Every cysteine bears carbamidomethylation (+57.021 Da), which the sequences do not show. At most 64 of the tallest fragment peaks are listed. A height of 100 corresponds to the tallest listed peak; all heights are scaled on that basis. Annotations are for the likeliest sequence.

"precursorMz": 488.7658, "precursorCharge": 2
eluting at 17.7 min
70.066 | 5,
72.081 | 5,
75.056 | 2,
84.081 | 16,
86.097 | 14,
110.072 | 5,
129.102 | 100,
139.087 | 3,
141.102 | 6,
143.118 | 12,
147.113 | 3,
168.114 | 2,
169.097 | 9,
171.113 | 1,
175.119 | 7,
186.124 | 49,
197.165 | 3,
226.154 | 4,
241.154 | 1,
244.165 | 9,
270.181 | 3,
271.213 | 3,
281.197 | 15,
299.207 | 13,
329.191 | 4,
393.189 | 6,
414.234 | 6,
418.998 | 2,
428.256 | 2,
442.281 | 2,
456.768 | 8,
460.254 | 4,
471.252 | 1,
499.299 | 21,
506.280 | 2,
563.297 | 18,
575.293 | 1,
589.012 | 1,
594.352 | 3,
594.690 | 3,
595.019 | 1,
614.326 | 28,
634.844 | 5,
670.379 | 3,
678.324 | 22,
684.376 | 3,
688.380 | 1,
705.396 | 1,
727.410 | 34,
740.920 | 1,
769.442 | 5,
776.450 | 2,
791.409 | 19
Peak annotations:
84.081 → Imm-K-NH3
86.097 → Imm-L/I
168.114 → b2-H2O
169.097 → b2-NH3
175.119 → y1
186.124 → b2
271.213 → a3
281.197 → b3-H2O
299.207 → b3
329.191 → y3-CH4SO
393.189 → y3
414.234 → b4
428.256 → y8-CH4SO²⁺
442.281 → y4-CH4SO
456.768 → precursor-CH4SO²⁺
460.254 → y8²⁺
471.252 → b5
499.299 → y5-CH4SO
506.280 → y4
563.297 → y5
614.326 → y6-CH4SO
678.324 → y6
727.410 → y7-CH4SO
791.409 → y7
Proposed peptides:
1. GKLDGIAM[Oxidation]R	almost certain
Formula: C40H73N13O13S
Mass error: -0.1 ppm
Intensity explained: 61%
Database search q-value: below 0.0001
Protein's organism: Frankia alni
Observed mass: 975.517 Da

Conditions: Sample organism: Frankia alni ACN14a. Experimental condition: strain: ACN14a. Enzyme: trypsin. Recorded on Q Exactive.